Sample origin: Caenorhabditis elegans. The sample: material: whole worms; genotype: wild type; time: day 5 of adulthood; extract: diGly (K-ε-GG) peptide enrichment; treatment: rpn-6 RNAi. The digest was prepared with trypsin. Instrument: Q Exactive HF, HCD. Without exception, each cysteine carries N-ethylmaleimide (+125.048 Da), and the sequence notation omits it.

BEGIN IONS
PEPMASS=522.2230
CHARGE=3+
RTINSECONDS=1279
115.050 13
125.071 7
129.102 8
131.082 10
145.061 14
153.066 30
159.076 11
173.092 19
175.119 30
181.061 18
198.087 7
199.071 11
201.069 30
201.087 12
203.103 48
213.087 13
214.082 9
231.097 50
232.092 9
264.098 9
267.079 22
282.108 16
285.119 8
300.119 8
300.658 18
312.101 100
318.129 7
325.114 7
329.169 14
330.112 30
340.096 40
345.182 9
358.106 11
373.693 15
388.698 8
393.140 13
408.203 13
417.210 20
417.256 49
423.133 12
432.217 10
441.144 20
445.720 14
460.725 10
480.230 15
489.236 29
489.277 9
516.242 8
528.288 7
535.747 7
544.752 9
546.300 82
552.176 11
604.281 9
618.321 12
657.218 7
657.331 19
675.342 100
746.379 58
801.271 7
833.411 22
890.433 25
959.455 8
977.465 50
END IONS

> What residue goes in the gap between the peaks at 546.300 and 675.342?
Here the gap is 129.042, a match for glutamate (E) with its residue mass of 129.043.

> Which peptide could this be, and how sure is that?
ECTESGSAEEK[GG]R
ID confidence: high

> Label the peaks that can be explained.
175.119 -> y1, 417.256 -> y2, 546.300 -> y3, 675.342 -> y4, 746.379 -> y5, 373.693 -> y5^2, 833.411 -> y6, 417.210 -> y6^2, 890.433 -> y7, 445.720 -> y7^2, 977.465 -> y8, 489.236 -> y8^2, 604.281 -> y10^2, 358.106 -> b2, 528.288 -> y3-H2O, 657.331 -> y4-H2O, 329.169 -> y4-H2O^2, 408.203 -> y6-H2O^2, 959.455 -> y8-H2O, 480.230 -> y8-H2O^2, 544.752 -> y9-H2O^2, 340.096 -> b2-H2O, 441.144 -> b3-H2O, 657.218 -> b5-H2O, 801.271 -> b7-H2O, 330.112 -> a2, 131.082 -> internal SA-CO, 145.061 -> internal SG, 159.076 -> internal SA, 173.092 -> internal AE-CO, 201.087 -> internal AE, 203.103 -> internal TE-CO, 213.087 -> internal TE-H2O, 214.082 -> internal SGS-H2O, 231.097 -> internal TE, 232.092 -> internal SGS, 300.119 -> internal TES-H2O, 318.129 -> internal TES

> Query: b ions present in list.
b2.

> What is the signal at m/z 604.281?
m/z 604.281 corresponds to y10^2, i.e. the last 10 residues (TESGSAEEKR), charge 2+.